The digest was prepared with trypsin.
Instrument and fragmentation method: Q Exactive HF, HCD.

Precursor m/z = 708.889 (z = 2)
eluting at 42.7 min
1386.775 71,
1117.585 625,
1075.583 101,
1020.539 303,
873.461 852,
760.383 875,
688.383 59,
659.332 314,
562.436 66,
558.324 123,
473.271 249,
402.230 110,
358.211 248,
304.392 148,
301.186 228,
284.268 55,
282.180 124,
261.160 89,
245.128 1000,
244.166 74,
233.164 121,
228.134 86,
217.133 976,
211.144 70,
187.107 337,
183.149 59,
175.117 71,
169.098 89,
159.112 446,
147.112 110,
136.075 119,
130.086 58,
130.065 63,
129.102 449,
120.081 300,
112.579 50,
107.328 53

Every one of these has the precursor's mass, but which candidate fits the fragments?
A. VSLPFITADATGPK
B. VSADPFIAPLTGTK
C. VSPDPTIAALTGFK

A, which is VSLPFITADATGPK. b and y ions matched: 11 for A, 2 for B and 2 for C.

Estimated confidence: very strong, 99%
Assigned peaks: 120.081 is imm. F, 129.102 is y1-H2O, 130.086 is y1-NH3, 147.112 is y1, 159.112 is a2, 169.098 is b2-H2O, 183.149 is internal LP-CO, 187.107 is b2, 211.144 is internal LP, 217.133 is internal PF-CO, 233.164 is internal FI-CO, 244.166 is y2, 245.128 is internal PF, 261.160 is internal FI, 282.180 is b3-H2O, 301.186 is y3, 358.211 is internal LPF, 402.230 is y4, 473.271 is y5, 659.332 is y7, 760.383 is y8, 873.461 is y9, 1020.539 is y10, 1117.585 is y11